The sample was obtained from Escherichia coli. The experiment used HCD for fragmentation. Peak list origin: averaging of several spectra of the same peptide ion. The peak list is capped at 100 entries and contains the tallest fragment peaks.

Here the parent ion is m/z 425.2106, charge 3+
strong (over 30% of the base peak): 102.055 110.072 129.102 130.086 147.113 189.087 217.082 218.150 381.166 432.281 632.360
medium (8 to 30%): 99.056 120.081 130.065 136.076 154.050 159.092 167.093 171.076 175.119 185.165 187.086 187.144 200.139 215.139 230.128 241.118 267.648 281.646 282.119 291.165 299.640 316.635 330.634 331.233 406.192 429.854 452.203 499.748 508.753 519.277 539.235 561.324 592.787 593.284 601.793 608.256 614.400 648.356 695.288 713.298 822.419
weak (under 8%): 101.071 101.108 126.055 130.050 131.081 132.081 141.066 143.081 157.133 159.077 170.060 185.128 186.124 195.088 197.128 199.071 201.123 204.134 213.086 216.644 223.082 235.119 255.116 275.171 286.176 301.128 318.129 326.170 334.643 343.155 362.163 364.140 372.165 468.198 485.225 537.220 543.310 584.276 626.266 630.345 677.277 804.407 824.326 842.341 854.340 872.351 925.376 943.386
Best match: AWH[Carbamidomethyl]SSSETIAK (90%); else [Carbamidomethyl]-AWHSSSETIAK (5%)
Same sequence; the site is what is uncertain.
Bond coverage: 10 of 10 | Organism: Escherichia coli | Order not fixed by the main ion series: none
Assigned peaks, taking the likeliest candidate:
mz,ion
101.11,imm(K)
102.06,imm(E)
110.07,imm(H)
129.10,y1-H2O
130.09,y1-NH3
147.11,y1
157.13,internal IA-CO
159.09,imm(W)
185.13,internal IA
187.14,internal TI-CO
189.09,internal SE-CO
197.13,internal TI-H2O
199.07,internal SE-H2O
200.14,y2-H2O
201.12,y2-NH3
215.14,internal TI
216.64,y4 2+
217.08,internal SE
218.15,y2
230.13,a2
282.12,internal H[Carbamidomethyl]S
286.18,internal TIA
318.13,internal SET
331.23,y3
381.17,internal WH[Carbamidomethyl]
432.28,y4
452.20,b3
468.20,internal WH[Carbamidomethyl]S
499.75,y9-H2O 2+
508.75,y9 2+
539.24,b4
543.31,y5-H2O
561.32,y5
592.79,y10-H2O 2+
593.28,y10-NH3 2+
601.79,y10 2+
608.26,b5-H2O
626.27,b5
630.35,y6-H2O
648.36,y6
695.29,b6-H2O
713.30,b6
804.41,y8-H2O
822.42,y8
824.33,b7-H2O
842.34,b7
925.38,b8-H2O
943.39,b8